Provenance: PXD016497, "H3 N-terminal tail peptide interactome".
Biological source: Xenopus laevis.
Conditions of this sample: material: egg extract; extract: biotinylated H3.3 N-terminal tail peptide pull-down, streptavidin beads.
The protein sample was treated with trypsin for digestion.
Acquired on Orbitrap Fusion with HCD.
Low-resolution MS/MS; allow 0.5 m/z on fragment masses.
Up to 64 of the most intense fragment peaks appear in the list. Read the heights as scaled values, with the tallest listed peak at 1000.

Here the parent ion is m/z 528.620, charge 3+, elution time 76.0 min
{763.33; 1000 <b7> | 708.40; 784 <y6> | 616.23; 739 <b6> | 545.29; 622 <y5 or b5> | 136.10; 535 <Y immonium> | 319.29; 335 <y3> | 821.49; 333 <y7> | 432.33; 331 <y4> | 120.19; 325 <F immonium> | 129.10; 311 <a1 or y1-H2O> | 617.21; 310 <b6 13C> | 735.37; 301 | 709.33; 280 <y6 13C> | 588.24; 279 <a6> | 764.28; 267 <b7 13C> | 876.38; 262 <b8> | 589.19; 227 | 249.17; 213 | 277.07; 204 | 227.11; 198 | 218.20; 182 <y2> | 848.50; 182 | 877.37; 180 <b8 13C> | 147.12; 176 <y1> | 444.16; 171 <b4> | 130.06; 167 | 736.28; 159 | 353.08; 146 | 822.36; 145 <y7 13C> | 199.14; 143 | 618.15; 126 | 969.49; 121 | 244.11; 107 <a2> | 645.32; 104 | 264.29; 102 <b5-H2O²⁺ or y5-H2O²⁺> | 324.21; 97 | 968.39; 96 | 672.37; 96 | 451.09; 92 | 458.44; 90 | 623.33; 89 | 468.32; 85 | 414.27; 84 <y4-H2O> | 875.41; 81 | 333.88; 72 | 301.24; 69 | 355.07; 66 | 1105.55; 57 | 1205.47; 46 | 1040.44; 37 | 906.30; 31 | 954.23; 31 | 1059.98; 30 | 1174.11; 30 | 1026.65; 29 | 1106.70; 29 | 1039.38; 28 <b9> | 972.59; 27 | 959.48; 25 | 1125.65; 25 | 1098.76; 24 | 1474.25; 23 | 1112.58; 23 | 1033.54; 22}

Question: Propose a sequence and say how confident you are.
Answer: RDGDTAFLYLLTAK, very strong